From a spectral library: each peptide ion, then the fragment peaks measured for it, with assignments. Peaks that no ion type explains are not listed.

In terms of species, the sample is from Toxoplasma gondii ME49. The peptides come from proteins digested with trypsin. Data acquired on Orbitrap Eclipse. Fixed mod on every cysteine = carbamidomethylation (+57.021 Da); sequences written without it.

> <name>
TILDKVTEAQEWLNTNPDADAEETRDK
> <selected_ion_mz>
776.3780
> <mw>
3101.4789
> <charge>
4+
129.102	85 <y1-H2O>
159.092	490 <imm(W)>
187.144	999 <a2>
215.139	365 <b2>
216.098	167 <int(NT)>
228.134	85 <int(LN)>
623.782	438 <y11++>
648.331	92 <y5>
670.410	98 <b6>
680.802	181 <y12++>
731.327	244 <y13++>
779.342	96 <y14-H2O++>
779.839	216 <y14-NH3++>
788.349	634 <y14++>
836.381	147 <y15-NH3++>
844.890	520 <y15++>
848.410	289 <y7>
900.499	94 <b8>
929.417	97 <y16-NH3++>
937.929	286 <y16++>
963.438	205 <y8>
971.541	112 <b9>
1002.452	168 <y17++>
1034.484	222 <y9>
1149.499	77 <y10>
1246.552	825 <y11>
1360.594	120 <y12>
Estimated confidence: confident, 99%